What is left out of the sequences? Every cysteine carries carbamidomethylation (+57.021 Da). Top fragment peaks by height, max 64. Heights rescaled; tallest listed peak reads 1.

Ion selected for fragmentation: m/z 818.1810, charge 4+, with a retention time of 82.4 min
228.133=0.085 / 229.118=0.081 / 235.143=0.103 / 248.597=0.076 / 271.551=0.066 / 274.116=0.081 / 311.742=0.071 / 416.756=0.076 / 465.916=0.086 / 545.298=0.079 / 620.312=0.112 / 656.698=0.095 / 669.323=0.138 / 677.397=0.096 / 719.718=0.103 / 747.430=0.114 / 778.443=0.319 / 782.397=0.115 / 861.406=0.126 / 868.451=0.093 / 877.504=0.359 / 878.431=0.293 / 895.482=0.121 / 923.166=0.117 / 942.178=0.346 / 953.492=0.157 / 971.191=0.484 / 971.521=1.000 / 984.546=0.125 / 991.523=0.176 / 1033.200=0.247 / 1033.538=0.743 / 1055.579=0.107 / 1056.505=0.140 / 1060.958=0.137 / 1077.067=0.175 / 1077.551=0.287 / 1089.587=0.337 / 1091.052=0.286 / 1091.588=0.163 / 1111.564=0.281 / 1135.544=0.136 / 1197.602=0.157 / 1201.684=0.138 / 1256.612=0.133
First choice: ATWSGAVLAGRDAVLRCEGPIPDVTFELLR (fairly high)
Precursor error: -2.4 ppm
Share of listed intensity explained: 55%
From protein: Alpha-1B-glycoprotein (A1BG, P04217)
Protein positions: 407-436
Species: Homo sapiens
Observed mass: 3268.695 Da
Order not shown by the fragments: A1-T2, A6-I21, P22-D23, F26-R30
Annotated peaks: 228.133 (internal-GAV); 545.298 (y9^2+); 620.312 (b13-NH3^2+); 677.397 (y5); 778.443 (y6); 877.504 (y7); 923.166 (y25^3+); 942.178 (y26^3+); 971.191 (y27^3+); 971.521 (y27^3+ M+1); 1033.200 (y28^3+); 1033.538 (y28^3+ M+1); 1089.587 (y9); 1091.052 (b21^2+); 1091.588 (y19-H2O^2+)

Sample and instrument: The biological source of the sample is Homo sapiens. Conditions of this sample: material: urine; method: MStern blot, Q Exactive, 75 min gradient, DDA. Enzymatic digestion was performed using trypsin. Fragmentation type: HCD.